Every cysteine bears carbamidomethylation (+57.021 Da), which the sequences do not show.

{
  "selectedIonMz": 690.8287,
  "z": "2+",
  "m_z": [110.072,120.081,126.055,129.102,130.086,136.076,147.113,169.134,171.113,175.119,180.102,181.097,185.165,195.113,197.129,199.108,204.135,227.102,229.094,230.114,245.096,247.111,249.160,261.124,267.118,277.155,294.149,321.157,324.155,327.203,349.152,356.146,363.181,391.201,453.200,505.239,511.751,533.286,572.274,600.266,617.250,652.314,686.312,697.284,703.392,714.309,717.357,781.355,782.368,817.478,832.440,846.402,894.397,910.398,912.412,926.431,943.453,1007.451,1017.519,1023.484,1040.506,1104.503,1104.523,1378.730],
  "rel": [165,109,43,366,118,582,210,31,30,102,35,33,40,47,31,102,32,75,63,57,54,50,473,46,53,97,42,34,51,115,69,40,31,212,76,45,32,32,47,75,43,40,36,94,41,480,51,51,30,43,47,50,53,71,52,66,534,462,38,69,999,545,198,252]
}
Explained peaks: 1040.506 -> y9-CH4SO, 136.076 -> Imm-Y, 1104.503 -> y9, 943.453 -> y8-CH4SO, 714.309 -> int. PPEEFN, 249.160 -> a2, 1007.451 -> y8, 129.102 -> y1-H2O, 391.201 -> y3, 147.113 -> y1, 130.086 -> y1-NH3, 327.203 -> y3-CH4SO, 120.081 -> Imm-F, 277.155 -> b2, 453.200 -> int. PPEE, 600.266 -> int. PPEEF, 910.398 -> y7, 717.357 -> y6-CH4SO, 324.155 -> int. PPE, 781.355 -> y6, 846.402 -> y7-CH4SO, 505.239 -> y4, 294.149 -> y2, 652.314 -> y5, 356.146 -> int. PEE
Leading candidate: YIPPEEFNPM[Oxidation]K [99%]
Modified residues: oxidation on M10 | Bonds covered: 9 of 10 | Observed mass: 1379.643 Da | Order not shown by the fragments: Y1-I2

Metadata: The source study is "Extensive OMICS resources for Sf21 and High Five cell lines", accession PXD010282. Organisms in this study: Spodoptera frugiperda and Trichoplusia ni. The sample: strain: Sf21; material: cells; extract: tryptic peptides, high pH reversed-phase prefractionated; method: MaxQuant Andromeda peak list, HCD FTMS. The sample was digested using trypsin. The peak lists were processed by MaxQuant, which moves fragments of known charge to their 1+ m/z.